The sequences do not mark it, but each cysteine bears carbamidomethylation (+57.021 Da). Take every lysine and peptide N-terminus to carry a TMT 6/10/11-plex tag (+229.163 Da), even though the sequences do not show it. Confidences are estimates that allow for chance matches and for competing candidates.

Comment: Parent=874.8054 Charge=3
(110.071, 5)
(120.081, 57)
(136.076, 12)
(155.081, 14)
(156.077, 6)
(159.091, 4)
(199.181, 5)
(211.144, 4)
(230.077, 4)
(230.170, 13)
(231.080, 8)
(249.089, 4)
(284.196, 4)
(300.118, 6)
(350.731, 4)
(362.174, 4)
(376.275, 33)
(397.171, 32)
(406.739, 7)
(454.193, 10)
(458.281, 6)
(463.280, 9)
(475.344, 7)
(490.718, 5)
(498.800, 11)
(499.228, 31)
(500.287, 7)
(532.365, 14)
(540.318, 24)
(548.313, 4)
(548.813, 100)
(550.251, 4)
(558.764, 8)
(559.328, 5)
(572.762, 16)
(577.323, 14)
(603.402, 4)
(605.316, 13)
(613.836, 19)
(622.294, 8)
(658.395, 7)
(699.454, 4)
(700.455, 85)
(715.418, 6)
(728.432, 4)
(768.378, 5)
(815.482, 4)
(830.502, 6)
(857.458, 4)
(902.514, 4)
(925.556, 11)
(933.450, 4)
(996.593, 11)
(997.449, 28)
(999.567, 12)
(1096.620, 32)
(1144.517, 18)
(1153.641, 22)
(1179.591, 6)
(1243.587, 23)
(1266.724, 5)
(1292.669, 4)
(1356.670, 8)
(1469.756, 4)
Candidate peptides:
- EVM(ox)YNDFVIIGPPSDPAGVK | 99%
Elemental formula: C114[13C]8H190N24[15N]2O35S
Precursor error: +4.8 ppm
Intensity explained: 71%
Bonds covered: 17 of 19
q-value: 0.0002
Protein's organism: Oceanidesulfovibrio marinus
Observed mass: 2621.394 Da
Peak annotations: 120.081 [immonium F]; 136.076 [immonium Y]; 155.081 [GP internal]; 230.077 [ND internal]; 230.170 [tag ion]; 284.196 [IIG internal]; 300.118 [PSD internal]; 350.731 [y5^2+]; 362.174 [DFV internal]; 376.275 [y1]; 397.171 [PPSD internal]; 458.281 [b2]; 475.344 [y2]; 500.287 [y8^2+]; 532.365 [y3]; 548.813 [y9^2+]; 577.323 [y10^2+]; 603.402 [y4]; 605.316 [b3]; 700.455 [y5]; 768.378 [b4]; 815.482 [y6]; 902.514 [y7]; 933.450 [b6-64]; 997.449 [b6]; 999.567 [y8]; 1096.620 [y9]; 1144.517 [b7]; 1153.641 [y10]; 1179.591 [b8-64]; 1243.587 [b8]; 1266.724 [y11]; 1292.669 [b9-64]; 1356.670 [b9]; 1469.756 [b10]

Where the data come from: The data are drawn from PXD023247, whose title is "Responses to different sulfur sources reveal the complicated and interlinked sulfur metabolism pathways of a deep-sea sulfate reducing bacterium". Species of origin: Oceanidesulfovibrio marinus. Sample conditions: run type: fraction series; strain: CS1; material: cells. Digestion enzyme: trypsin. Tandem mass spectra were obtained on Q Exactive Plus by means of HCD fragmentation.